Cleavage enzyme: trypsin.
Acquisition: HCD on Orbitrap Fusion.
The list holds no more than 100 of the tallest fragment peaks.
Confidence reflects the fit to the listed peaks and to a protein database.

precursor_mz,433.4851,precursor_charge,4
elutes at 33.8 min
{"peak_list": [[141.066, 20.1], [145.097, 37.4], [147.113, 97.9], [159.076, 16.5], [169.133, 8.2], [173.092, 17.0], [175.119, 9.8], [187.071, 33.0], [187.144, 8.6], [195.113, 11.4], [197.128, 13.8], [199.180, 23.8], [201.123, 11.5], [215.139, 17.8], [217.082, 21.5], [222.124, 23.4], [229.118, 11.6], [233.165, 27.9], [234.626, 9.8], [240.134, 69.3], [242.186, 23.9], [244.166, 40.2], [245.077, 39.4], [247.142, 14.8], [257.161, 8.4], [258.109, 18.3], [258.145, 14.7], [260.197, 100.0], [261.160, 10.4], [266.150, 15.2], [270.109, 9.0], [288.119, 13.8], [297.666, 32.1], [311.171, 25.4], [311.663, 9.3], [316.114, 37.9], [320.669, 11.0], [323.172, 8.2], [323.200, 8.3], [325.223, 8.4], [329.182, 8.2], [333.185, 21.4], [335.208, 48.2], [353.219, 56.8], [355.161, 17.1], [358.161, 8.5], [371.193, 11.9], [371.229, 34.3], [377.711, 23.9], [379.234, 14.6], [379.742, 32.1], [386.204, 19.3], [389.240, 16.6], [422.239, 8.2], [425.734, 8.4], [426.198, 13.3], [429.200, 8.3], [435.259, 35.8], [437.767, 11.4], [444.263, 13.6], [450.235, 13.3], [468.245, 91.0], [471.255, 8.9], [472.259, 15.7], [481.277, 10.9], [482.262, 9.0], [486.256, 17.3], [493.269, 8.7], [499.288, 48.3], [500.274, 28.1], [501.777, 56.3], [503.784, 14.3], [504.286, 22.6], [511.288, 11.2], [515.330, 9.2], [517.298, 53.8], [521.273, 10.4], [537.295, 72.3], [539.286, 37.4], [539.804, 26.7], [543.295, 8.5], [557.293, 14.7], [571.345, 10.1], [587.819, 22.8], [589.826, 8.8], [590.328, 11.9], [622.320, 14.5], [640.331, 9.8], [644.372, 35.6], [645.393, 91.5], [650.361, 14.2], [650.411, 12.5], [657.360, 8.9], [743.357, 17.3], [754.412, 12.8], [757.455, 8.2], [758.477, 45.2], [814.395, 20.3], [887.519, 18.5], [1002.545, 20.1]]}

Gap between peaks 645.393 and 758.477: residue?
gap=113.084; residue=leucine or isoleucine (L/I); residue mass=113.084

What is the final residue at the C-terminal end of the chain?
K = lysine.

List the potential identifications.
EKLDATADEIKQEIK
Confidence: near certain, 99%
Could also be: -

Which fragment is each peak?
147.11 y1+ +K
260.20 y2+ +I
389.24 y3+ +E
517.30 y4+ +Q
645.39 y5+ +K
323.20 y5++
758.48 y6+ +I
379.74 y6++
887.52 y7+ +E
444.26 y7++
1002.55 y8+ +D
501.78 y8++
537.30 y9++ +A
587.82 y10++ +T
258.15 b2+ +EK
371.23 b3+ +L
486.26 b4+ +D
557.29 b5+ +A
242.19 y2-H2O+
499.29 y4-H2O+
500.27 y4-NH3+
435.26 y7-H2O++
493.27 y8-NH3++
240.13 b2-H2O+
353.22 b3-H2O+
468.25 b4-H2O+
234.63 b4-H2O++
539.29 b5-H2O+
640.33 b6-H2O+
320.67 b6-H2O++
145.10 internal AT-CO
159.08 internal DA-CO
173.09 internal AT
187.07 internal DA
201.12 internal LD-CO
217.08 internal DE-CO
229.12 internal LD
245.08 internal DE
257.16 internal KQ
258.11 internal QE
270.11 internal DAT-H2O
288.12 internal DAT
316.11 internal ADE
358.16 internal DEI
371.19 internal QEI
386.20 internal KQE
429.20 internal ADEI